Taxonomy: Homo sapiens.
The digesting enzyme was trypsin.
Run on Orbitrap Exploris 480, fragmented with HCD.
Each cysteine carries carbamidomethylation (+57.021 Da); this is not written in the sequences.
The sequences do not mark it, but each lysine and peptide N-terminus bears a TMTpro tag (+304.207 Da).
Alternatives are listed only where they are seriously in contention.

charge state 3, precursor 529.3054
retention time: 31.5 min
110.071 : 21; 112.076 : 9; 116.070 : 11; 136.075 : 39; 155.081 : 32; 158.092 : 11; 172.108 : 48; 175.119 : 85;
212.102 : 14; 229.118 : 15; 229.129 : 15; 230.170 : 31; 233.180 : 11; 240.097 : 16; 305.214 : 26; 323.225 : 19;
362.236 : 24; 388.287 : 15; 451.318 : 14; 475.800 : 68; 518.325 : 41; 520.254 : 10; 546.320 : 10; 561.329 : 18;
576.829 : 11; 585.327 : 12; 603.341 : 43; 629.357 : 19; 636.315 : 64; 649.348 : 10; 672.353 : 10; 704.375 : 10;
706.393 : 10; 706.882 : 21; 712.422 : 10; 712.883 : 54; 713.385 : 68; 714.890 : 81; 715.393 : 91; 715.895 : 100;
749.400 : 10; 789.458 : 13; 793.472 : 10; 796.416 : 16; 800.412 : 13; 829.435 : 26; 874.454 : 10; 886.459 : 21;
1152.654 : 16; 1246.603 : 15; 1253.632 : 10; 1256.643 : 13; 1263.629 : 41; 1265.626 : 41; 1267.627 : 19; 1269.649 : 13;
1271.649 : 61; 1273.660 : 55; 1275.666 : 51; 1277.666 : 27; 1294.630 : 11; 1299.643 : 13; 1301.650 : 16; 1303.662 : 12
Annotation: 175.119: y1, 475.800: y5++, 1152.654: y7, 576.829: y7++, 636.315: b3, 749.400: b4, 706.393: b7++, 158.092: y1-NH3, 305.214: tag ion
Best hit: ESDITKER
Certainty: 0.95
Other possibilities: none
Modifications: only the fixed ones | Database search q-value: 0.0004 | Protein's organism: Homo sapiens | Stretches of unproven order: S2-D3, T5-E7